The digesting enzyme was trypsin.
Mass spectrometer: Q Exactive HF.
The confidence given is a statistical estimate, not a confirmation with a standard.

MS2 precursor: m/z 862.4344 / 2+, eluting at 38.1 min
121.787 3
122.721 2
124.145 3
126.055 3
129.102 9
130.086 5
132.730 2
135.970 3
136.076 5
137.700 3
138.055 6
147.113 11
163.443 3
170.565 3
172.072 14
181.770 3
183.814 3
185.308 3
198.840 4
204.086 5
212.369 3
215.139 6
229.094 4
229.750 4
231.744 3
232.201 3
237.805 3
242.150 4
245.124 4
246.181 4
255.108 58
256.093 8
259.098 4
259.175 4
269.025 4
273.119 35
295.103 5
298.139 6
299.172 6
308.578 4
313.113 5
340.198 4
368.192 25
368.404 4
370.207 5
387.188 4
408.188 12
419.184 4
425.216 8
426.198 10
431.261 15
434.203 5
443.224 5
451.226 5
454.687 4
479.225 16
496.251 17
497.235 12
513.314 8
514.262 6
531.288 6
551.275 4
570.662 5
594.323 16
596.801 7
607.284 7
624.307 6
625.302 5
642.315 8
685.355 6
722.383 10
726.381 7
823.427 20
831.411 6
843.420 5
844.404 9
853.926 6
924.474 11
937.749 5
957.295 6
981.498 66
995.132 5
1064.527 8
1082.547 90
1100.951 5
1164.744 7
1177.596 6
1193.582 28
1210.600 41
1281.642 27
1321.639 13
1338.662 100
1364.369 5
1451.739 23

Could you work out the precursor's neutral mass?
The neutral mass is 1722.854 Da, from (m/z − 1.00728) × 2.

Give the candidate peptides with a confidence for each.
  NGTLGAQTGTTQYNAVK (confidence 99%)

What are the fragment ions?
y13 1338.662, y10 1082.547, y9 981.498, b3-H2O 255.108, y11 1210.600, b3 273.119, y11-NH3 1193.582, y12 1281.642, b4-H2O 368.192, y14 1451.739, y7 823.427, b6-H2O 496.251, y5 594.323, y4 431.261, b2 172.072, y13-NH3 1321.639, b6-NH3 497.235, y8 924.474, y1 147.113, y6 722.383, b5-NH3 426.198, y1-H2O 129.102, y10-H2O 1064.527, b5-H2O 425.216, b7 642.315, b3-NH3 256.093, y11-H2O++ 596.801, y14++ 726.381, precursor-NH3++ 853.926, b7-H2O 624.307, internal-TL 215.139, b6 514.262, y1-NH3 130.086, Y immonium 136.076, internal-LGAQ 370.207, b5 443.224, internal-LGA 242.150, y2 246.181, a3 245.124